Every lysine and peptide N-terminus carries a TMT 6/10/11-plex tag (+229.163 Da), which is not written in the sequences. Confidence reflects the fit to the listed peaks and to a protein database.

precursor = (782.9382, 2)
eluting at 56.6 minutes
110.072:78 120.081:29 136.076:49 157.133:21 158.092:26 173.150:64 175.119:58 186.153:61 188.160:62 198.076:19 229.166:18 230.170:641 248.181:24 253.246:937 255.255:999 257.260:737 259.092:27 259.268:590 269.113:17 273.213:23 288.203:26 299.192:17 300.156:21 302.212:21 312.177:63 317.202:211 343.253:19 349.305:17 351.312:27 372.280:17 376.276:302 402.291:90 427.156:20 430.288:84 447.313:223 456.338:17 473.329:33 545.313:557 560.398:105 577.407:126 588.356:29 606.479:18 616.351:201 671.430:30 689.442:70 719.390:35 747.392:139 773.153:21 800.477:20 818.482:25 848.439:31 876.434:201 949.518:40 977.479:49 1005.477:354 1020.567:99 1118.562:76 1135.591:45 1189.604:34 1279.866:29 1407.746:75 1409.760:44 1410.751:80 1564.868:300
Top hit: SIDAMEEIAK (firm, 99%)
Mods: only the fixed ones
Elemental formula: C62[13C]8H119N13[15N]2O22S
Theoretical neutral mass: 1563.8584 Da
Precursor error: +2.2 ppm
Cleavages seen: 9 of 9
Measured neutral mass: 1563.862 Da
Cleavage: one end was not made by the enzyme
Order taken from the database: none
Assignments:
intact tag	230.170
b3	545.313
b7	1005.477
y1	376.276
precursor	1564.868
y2	447.313
b1	317.202
b4	616.351
b6	876.434
b5	747.392
y3	560.398
y7	1020.567
a2	402.291
b2	430.288
b8	1118.562
y4	689.442
a7	977.479
y8	1135.591
y6	949.518
b9	1189.604
a6	848.439
y4-H2O	671.430
a4	588.356
y5	818.482
int. IDA	300.156
y5-H2O	800.477

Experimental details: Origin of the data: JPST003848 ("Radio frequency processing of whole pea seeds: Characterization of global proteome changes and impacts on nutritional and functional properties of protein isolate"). Taxonomy: Lathyrus oleraceus subsp. oleraceus. Protein digestion was performed with trypsin. Instrument: Q Exactive.